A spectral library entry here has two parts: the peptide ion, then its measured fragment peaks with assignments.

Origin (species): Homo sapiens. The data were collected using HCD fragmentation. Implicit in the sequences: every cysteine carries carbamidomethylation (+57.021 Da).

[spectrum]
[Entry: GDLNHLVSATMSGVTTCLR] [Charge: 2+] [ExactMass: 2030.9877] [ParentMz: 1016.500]
ProductMz | RA | annotation
147.113 | 9 | 
159.092 | 7 | 
169.134 | 7 | 
175.119 | 24 | y1
187.144 | 7 | 
197.129 | 10 | 
201.123 | 9 | internal-VT
204.087 | 7 | 
215.139 | 11 | 
216.097 | 7 | 
223.108 | 7 | 
226.118 | 8 | 
227.103 | 12 | 
228.135 | 11 | internal-LN
229.118 | 8 | internal-DL
242.114 | 7 | 
242.150 | 8 | 
243.135 | 9 | 
244.092 | 7 | 
244.165 | 9 | 
251.151 | 6 | internal-HL
258.145 | 7 | a3
283.142 | 12 | 
301.187 | 9 | 
325.188 | 7 | 
356.205 | 9 | 
365.193 | 9 | internal-LNH
396.197 | 7 | 
419.231 | 6 | 
459.259 | 9 | 
509.247 | 35 | a5
537.242 | 42 | b5
549.273 | 8 | 
558.329 | 7 | 
571.319 | 54 | 
596.949 | 8 | 
605.303 | 9 | 
620.337 | 8 | 
622.329 | 14 | a6
633.298 | 11 | b6-NH3
650.327 | 77 | b6
659.375 | 9 | 
714.381 | 10 | 
749.396 | 33 | b7
806.420 | 8 | y7
816.909 | 8 | y15^2+
828.423 | 8 | 
854.794 | 8 | 
857.399 | 9 | 
889.465 | 11 | 
893.452 | 9 | y8
908.500 | 9 | 
1008.489 | 11 | 
1024.494 | 12 | y9
1036.167 | 8 | 
1059.531 | 9 | 
1125.545 | 32 | y10
1196.580 | 37 | y11
1252.566 | 9 | 
1283.609 | 100 | b13
1382.689 | 62 | 
1385.744 | 10 | 
1458.753 | 14 | 
1495.761 | 34 | y14
Probability correct: 0.98

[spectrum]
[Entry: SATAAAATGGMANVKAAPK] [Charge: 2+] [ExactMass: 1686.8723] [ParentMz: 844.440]
ProductMz | RA | annotation
119.214 | 5 | 
125.151 | 5 | 
129.103 | 9 | y1-H2O
146.307 | 6 | 
147.113 | 8 | y1
147.292 | 5 | 
152.973 | 6 | 
175.737 | 7 | 
216.432 | 7 | 
230.115 | 9 | internal-ATG
242.115 | 14 | b3-H2O
244.129 | 9 | internal-ATA
244.167 | 18 | y2
295.140 | 9 | 
313.150 | 17 | b4-H2O
315.203 | 13 | y3
315.731 | 9 | 
331.158 | 12 | b4
384.190 | 75 | b5-H2O
386.243 | 11 | y4
433.556 | 10 | 
455.228 | 45 | b6-H2O
460.245 | 9 | 
473.235 | 15 | b6
514.340 | 15 | y5
526.264 | 14 | b7-H2O
544.273 | 14 | b7
679.360 | 11 | y15^2+
761.214 | 22 | 
776.419 | 14 | 
787.309 | 12 | 
793.447 | 100 | 
813.381 | 16 | 
814.376 | 18 | 
831.399 | 98 | 
853.391 | 16 | 
901.451 | 14 | 
972.492 | 12 | 
986.547 | 38 | y10
987.566 | 12 | 
1043.569 | 88 | y11
1044.591 | 69 | 
1144.609 | 81 | y12
1145.629 | 42 | 
1146.611 | 13 | 
1215.650 | 96 | y13
1286.686 | 53 | y14
1444.723 | 20 | b17
Probability correct: 0.90